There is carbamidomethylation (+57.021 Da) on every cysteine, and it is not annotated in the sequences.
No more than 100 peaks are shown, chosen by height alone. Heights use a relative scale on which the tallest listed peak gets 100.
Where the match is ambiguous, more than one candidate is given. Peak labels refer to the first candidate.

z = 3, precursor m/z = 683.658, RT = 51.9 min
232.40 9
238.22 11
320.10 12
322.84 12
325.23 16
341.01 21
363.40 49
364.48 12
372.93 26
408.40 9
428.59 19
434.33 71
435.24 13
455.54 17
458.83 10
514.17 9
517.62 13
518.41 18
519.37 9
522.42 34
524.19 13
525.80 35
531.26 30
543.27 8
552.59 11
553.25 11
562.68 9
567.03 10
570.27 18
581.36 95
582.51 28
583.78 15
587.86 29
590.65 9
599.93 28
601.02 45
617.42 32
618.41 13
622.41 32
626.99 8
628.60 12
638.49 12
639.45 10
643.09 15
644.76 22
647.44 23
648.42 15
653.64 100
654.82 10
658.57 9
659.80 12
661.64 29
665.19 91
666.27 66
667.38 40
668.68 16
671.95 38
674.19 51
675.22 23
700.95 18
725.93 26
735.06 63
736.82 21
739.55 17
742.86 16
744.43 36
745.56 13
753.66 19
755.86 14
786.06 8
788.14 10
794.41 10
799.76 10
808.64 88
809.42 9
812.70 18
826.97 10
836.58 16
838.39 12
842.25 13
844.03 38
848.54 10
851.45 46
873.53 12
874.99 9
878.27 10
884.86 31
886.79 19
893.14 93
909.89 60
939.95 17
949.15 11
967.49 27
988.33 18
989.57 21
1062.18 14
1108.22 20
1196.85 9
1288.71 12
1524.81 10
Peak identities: y3 (363.40), y3 13C (364.48), y6 2+ (372.93), y4 (434.33), y4 13C (435.24), b9-H2O 2+ (522.42), b9 2+ (531.26), y5 (581.36), y5 13C (582.51), y10 2+ (599.93), b11 2+ (653.64), b12-H2O 2+ (725.93), b12 2+ (735.06), y6 (744.43), y6 13C (745.56), b13 2+ (808.64), b14 2+ (844.03), b7 (851.45), y7 (873.53), y15 2+ (893.14), b15 2+ (909.89)
Peptide call: YTDTKLEPLDEYFAMGR [99%]
Explained intensity: 40%; Bond coverage: 9 of 16; Neutral mass: 2047.952 Da; Stretches of unproven order: Y1-T2, D3-E7, P8-L9, G16-R17

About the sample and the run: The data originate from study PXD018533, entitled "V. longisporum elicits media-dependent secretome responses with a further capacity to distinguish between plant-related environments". Species sampled: Verticillium longisporum. Sample details: strain: Vl43; material: culture supernatant (exoproteome); medium: simulated xylem medium; time: 4 days in test medium after 4 days pre-culture. Cleavage enzyme: trypsin. Setup: LTQ Orbitrap Velos, CID. MS2 resolution: low (0.5 m/z tolerance).